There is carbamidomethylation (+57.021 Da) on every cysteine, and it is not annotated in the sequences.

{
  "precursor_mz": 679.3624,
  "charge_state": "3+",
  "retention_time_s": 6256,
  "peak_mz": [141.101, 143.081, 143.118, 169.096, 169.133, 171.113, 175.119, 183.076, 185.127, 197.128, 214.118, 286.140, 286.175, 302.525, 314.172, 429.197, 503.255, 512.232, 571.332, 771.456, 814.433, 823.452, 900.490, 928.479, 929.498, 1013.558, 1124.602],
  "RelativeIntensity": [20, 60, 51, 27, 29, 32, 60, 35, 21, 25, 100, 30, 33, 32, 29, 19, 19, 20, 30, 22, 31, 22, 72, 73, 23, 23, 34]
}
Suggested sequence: [Acetyl]-SALDTLTAPPVGGPTLAQER
Certainty: probable
PTMs: acetylation on the N-terminus
Molecular formula: C88H146N24O31
Calculated monoisotopic mass: 2035.0586 Da
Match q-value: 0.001
Precursor neutral mass: 2035.065 Da
Order not shown by the fragments: S1-L3, T5-P9, P10-V11, P14-L16, A17-E19
Fragment assignments: {"175.119": "y1", "183.076": "b2-H2O", "214.118": "internal VGG", "286.175": "a3", "314.172": "b3", "429.197": "b4", "503.255": "y4", "512.232": "b5-H2O", "814.433": "y7", "928.479": "y9", "1124.602": "y11"}

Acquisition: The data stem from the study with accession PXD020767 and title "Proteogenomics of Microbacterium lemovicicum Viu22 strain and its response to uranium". The sample analysed here came from Microbacterium sp. LEw-1055. Digestion was done with trypsin. Note that the instrument was Q Exactive HF.